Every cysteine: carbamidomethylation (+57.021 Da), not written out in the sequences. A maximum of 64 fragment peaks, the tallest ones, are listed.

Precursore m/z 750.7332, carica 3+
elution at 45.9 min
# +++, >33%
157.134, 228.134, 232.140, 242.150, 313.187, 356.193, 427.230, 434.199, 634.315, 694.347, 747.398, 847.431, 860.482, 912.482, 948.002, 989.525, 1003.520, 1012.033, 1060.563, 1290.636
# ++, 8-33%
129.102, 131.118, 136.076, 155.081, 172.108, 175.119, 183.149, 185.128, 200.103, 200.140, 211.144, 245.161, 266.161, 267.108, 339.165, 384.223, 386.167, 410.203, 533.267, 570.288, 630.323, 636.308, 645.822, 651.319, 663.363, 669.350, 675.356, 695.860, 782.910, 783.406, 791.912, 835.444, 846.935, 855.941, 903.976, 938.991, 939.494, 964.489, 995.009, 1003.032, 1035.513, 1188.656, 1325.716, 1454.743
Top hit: (carb)-ALQALQQEHKAEIITVSDGR
Confidence: confident, 99%
Competing matches: n/a
Modifications: carbamylation on the N-terminus | Chemical formula: C95H160N30O33 | Bonds covered: 16 of 19 | Residues whose order the peaks leave open: A1-L2, Q7-E8, S17-D18
Fragment assignments: {"157.134": "internal AL-CO", "172.108": "internal QA-CO", "175.119": "y1", "185.128": "internal AL", "200.103": "internal QA", "200.140": "a2", "228.134": "b2", "232.140": "y2", "242.150": "internal LQ", "266.161": "internal HK", "267.108": "internal EH", "313.187": "internal LQA", "339.165": "b3-NH3", "356.193": "b3", "386.167": "internal QQE", "410.203": "b4-NH3", "427.230": "b4", "434.199": "y4", "533.267": "y5", "634.315": "y6", "663.363": "y12++", "695.860": "b12++", "747.398": "y7", "782.910": "y14-H2O++", "783.406": "y14-NH3++", "791.912": "y14++", "846.935": "y15-H2O++", "847.431": "y15-NH3++", "855.941": "y15++", "860.482": "y8", "903.976": "y16-NH3++", "912.482": "y16++", "938.991": "y17-H2O++", "939.494": "y17-NH3++", "948.002": "y17++", "989.525": "y9", "1003.032": "y18-H2O++", "1003.520": "y18-NH3++", "1012.033": "y18++", "1060.563": "y10", "1188.656": "y11", "1325.716": "y12"}

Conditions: Material from Homo sapiens was analysed. Sample conditions: clinical group: histologically normal; time: fetal; material: testis; extract: basic reversed-phase peptide fractionation; method: basic reversed-phase fractionation, LTQ Orbitrap Elite; fraction: 05. enzyme=trypsin. Ions fragmented via HCD.